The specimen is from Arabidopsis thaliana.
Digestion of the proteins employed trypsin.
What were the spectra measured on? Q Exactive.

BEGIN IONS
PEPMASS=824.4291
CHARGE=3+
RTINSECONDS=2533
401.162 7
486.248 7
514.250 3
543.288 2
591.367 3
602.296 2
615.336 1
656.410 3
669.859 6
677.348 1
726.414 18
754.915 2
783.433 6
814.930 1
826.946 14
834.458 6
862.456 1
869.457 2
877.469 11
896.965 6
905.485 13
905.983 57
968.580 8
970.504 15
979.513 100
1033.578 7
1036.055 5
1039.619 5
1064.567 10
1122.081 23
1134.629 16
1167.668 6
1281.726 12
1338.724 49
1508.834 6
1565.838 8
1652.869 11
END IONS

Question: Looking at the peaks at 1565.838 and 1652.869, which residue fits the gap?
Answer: Taking the difference yields 87.031, in agreement with serine (S), residue mass 87.032.

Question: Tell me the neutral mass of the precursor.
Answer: The calculation (m/z − 1.00728) × 3 returns 2470.265 Da.

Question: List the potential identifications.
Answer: VEDGIFGTSGGIGFTKANELFVGR
Match probability: 99%

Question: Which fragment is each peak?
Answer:
mz,ion
979.513,y19++
905.983,y18++
1338.724,y12
1122.081,y22++
726.414,y13++
1134.629,y10
970.504,y19-H2O++
826.946,y16++
905.485,y8
877.469,y17++
1652.869,y16
1064.567,y21++
1565.838,y15
1033.578,y9
401.162,b4
1508.834,y14
783.433,y15++
669.859,y12++
896.965,y18-H2O++
834.458,y7
1036.055,y20++
514.250,b5
591.367,y5
754.915,y14++

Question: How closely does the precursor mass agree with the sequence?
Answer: Compared with the calculated m/z (824.4237), the error amounts to +6.6 ppm.